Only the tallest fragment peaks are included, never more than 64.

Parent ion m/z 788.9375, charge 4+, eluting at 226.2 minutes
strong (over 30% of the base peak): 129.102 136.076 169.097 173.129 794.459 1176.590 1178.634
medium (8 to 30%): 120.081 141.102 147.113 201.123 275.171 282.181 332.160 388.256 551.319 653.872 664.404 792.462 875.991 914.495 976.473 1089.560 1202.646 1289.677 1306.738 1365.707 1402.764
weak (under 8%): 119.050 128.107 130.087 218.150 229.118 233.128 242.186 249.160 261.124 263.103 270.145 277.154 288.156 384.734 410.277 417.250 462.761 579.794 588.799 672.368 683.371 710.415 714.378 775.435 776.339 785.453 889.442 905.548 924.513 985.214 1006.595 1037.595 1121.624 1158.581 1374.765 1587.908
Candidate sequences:
1. SLSIDRLEFDLLYPAIKGDTIQLYLGAK: 0.99
PTMs: none; Precursor mass error: +1.3 ppm; Matched intensity: 86%; Bonds covered: 22 of 27; Taxon: Homo sapiens; Residues the ladder does not order: S1-L2, I4-R6, F9-D10, P14-A15
Matched peaks: [(147.113, "y1"), (218.150, "y2"), (275.171, "y3"), (388.256, "y4"), (551.319, "y5"), (664.404, "y6"), (792.462, "y7"), (905.548, "y8"), (1006.595, "y9"), (1121.624, "y10"), (1178.634, "y11"), (1306.738, "y12"), (653.872, "y12 2+"), (710.415, "y13 2+"), (1587.908, "y15"), (794.459, "y15 2+"), (875.991, "y16 2+"), (201.123, "b2"), (288.156, "b3"), (672.368, "b6"), (785.453, "b7"), (914.495, "b8"), (1176.590, "b10"), (588.799, "b10 2+"), (1289.677, "b11"), (1402.764, "b12"), (129.102, "y1-H2O"), (130.087, "y1-NH3"), (775.435, "y7-NH3"), (270.145, "b3-H2O"), (1158.581, "b10-H2O"), (579.794, "b10-H2O 2+"), (173.129, "a2"), (1374.765, "a12"), (141.102, "internal-PA-CO"), (169.097, "internal-PA"), (229.118, "internal-ID"), (233.128, "internal-YP-CO"), (242.186, "internal-IK"), (249.160, "internal-LY-CO"), (261.124, "internal-YP"), (263.103, "internal-FD"), (277.154, "internal-LY"), (282.181, "internal-PAI"), (332.160, "internal-YPA"), (410.277, "internal-PAIK"), (120.081, "immonium F"), (136.076, "immonium Y")]

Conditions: The origin of the sample is Homo sapiens. Experimental condition: material: peripheral blood mononuclear cells; treatment: inflammatory stimulation plus dexamethasone; extract: cytoplasmic proteins. Fragmentation used: HCD.